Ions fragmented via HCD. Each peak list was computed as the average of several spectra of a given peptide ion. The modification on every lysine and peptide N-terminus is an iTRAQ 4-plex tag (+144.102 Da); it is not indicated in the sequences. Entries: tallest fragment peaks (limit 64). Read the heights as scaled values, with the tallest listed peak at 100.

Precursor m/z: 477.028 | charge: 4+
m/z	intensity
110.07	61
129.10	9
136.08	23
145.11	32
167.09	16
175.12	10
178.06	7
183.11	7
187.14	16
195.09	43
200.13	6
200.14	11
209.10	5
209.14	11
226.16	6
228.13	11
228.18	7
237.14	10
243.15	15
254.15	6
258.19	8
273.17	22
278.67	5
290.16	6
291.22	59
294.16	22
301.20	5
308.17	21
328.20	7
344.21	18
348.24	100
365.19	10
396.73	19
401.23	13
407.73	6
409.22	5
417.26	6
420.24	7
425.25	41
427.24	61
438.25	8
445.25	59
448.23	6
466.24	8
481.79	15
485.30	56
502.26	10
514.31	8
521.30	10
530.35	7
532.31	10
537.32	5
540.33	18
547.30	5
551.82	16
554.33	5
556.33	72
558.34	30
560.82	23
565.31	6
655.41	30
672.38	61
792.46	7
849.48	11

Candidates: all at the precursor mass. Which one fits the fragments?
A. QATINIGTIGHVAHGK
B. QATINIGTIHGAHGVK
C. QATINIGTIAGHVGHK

Which one? A, QATINIGTIGHVAHGK. Matched b and y ions: 20 for A, 14 for B and 14 for C.

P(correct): 0.99
Assignments: {"110.07": "H immonium", "145.11": "cleaved tag", "167.09": "internal-GH-CO", "195.09": "internal-GH", "200.14": "internal-IN-CO", "209.10": "internal-AH", "209.14": "internal-HV-CO", "228.13": "internal-IN", "237.14": "internal-HV", "243.15": "y3++", "273.17": "b1", "278.67": "y4++", "291.22": "y1", "294.16": "internal-GHV", "308.17": "internal-IGH", "328.20": "y5++", "344.21": "b2", "348.24": "y2", "365.19": "internal-GHVA", "396.73": "y6++", "409.22": "internal-TIGH", "417.26": "a3", "425.25": "y7++", "427.24": "b3-H2O", "445.25": "b3", "481.79": "y8++", "485.30": "y3", "530.35": "a4", "532.31": "y9++", "540.33": "b4-H2O", "551.82": "y10-H2O++", "556.33": "y4", "558.34": "b4", "560.82": "y10++", "655.41": "y5", "672.38": "b5", "792.46": "y6", "849.48": "y7"}